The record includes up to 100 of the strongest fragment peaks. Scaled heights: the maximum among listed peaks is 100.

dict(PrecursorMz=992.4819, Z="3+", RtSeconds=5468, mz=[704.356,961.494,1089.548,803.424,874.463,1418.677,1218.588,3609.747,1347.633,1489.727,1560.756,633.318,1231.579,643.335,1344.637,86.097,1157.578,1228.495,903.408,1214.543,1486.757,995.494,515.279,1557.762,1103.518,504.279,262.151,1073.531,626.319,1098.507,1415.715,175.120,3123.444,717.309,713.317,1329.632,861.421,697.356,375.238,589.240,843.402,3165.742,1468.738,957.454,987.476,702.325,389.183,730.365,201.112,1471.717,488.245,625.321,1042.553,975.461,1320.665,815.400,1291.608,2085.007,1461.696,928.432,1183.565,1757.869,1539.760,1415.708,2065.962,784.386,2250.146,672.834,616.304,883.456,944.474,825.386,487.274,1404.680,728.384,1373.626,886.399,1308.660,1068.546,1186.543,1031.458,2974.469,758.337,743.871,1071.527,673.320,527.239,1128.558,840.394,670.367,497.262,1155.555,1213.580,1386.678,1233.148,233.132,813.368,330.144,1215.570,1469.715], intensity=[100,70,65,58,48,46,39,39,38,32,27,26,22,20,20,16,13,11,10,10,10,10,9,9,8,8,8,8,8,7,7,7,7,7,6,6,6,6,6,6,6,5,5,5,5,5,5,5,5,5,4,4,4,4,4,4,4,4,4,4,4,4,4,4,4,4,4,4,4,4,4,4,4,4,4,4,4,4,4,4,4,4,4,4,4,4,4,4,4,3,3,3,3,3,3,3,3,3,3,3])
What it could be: {"TVSNIQSMNQQIAAAAEEQSAVAEEISR": "confident"}
Formula: C121H203N37O48S; Calculated monoisotopic mass: 2974.4302 Da; Precursor mass error: -2.1 ppm; Intensity explained: 72%; Bond coverage: 23 of 27; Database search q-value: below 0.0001; Residues whose order the peaks leave open: T1-I5
Explained peaks: 86.10 imm L/I | 175.12 y_1 | 262.15 y_2 | 375.24 y_3 | 497.26 b_5-H2O | 504.28 y_4 | 515.28 b_5 | 616.30 y_5-NH3 | 625.32 b_6-H2O | 626.32 b_6-NH3 | 633.32 y_5 | 643.34 b_6 | 704.36 y_6 | 730.37 b_7 | 803.42 y_7 | 843.40 b_8-H2O | 861.42 b_8 | 874.46 y_8 | 944.47 y_9-NH3 | 957.45 b_9-H2O | 961.49 y_9 | 975.46 b_9 | 1071.53 y_10-H2O | 1089.55 y_10 | 1103.52 b_10 | 1213.58 b_11-H2O | 1214.54 b_11-NH3 | 1218.59 y_11 | 1231.58 b_11 | 1329.63 y_12-H2O | 1344.64 b_12 | 1347.63 y_12 | 1415.71 b_13 | 1418.68 y_13 | 1468.74 b_14-H2O | 1469.72 b_14-NH3 | 1471.72 y_14-H2O | 1486.76 b_14 | 1489.73 y_14 | 1539.76 b_15-H2O | 1557.76 b_15 | 1560.76 y_15 | 1757.87 b_17

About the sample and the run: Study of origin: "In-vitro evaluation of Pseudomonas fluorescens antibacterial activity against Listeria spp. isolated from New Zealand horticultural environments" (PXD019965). Species: Pseudomonas fluorescens. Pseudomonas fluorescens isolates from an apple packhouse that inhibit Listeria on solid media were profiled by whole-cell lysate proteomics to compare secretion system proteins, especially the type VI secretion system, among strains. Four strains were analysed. Recorded for this sample: material: cells; medium: BHI broth; time: 24 h growth; extract: whole-cell lysate, tryptic digest. The proteins had been digested by trypsin. The instrument in this experiment was TripleTOF 6600.